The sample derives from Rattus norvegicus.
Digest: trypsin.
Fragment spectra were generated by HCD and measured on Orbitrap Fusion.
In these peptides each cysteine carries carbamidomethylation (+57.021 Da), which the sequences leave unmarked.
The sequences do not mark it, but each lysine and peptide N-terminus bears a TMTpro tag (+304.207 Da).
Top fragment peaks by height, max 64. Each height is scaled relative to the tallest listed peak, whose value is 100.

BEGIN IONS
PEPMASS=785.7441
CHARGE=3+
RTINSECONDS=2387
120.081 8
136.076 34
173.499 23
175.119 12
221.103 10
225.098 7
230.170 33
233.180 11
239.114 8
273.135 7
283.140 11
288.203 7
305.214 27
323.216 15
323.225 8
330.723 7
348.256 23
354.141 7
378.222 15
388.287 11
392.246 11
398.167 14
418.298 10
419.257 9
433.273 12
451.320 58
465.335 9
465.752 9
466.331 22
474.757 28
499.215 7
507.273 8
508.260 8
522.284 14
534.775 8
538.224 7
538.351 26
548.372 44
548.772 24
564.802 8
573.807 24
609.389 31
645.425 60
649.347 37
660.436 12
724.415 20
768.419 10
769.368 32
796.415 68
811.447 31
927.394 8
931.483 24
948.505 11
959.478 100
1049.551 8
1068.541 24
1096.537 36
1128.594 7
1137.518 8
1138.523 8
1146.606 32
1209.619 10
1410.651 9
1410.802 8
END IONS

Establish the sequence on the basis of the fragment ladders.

The precursor sits at m/z 785.7441 with charge 3+, so the neutral mass is 2354.210 Da.

With water plus a proton (19.018) as the starting point, the y ladder from the C-terminus reads:
y1 451.320: +432.302 = K(+304.21)
y2 538.351: +87.031 = S
y3 609.389: +71.038 = A
y4 724.415: +115.026 = D
y5 811.447: +87.032 = S
y6 948.505: +137.058 = H
y7 1049.551: +101.046 = T
y8 1146.606: +97.055 = P
Remaining mass between the last y ion and MH+: 1208.61 = an unresolved gap

Series: b; read from: N-terminus; start: a proton (1.007):
b1 419.257: +418.250 = N with the terminal +304.21
b3 649.347: +230.090 = perhaps E + T, or M + V (order unknown)
b4 796.415: +147.068 = F
b5 959.478: +163.063 = Y
b6 1096.537: +137.059 = H
b7 1209.619: +113.082 = L/I

Combined: N(230.090 Da)FYHLPTHSDASK. These steps give only the mass of each gap. Read L as L or I.

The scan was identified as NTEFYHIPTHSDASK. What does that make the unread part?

TE accounts for the 230.090 gap (calc. 230.090).
Calculated mass 2354.215 Da; observed 2354.210 Da.

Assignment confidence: very high, 99%
Ions assigned: {"b5": 959.478, "b4": 796.415, "y1": 451.320, "b3": 649.347, "b6": 1096.537, "imm(Y)": 136.076, "y8": 1146.606, "y5": 811.447, "y3": 609.389, "y6²⁺": 474.757, "cleaved tag": 305.214, "y2": 538.351, "b6²⁺": 548.772, "y8²⁺": 573.807, "a6": 1068.541, "y6-NH3": 931.483, "y4": 724.415, "y6": 948.505, "TH-H2O internal": 221.103, "b7": 1209.619, "a4": 768.419, "y6-H2O²⁺": 465.752, "b1": 419.257, "y8-H2O²⁺": 564.802, "TH internal": 239.114, "y7": 1049.551, "imm(F)": 120.081, "PTHSD internal": 538.224, "y8-H2O": 1128.594, "HS internal": 225.098}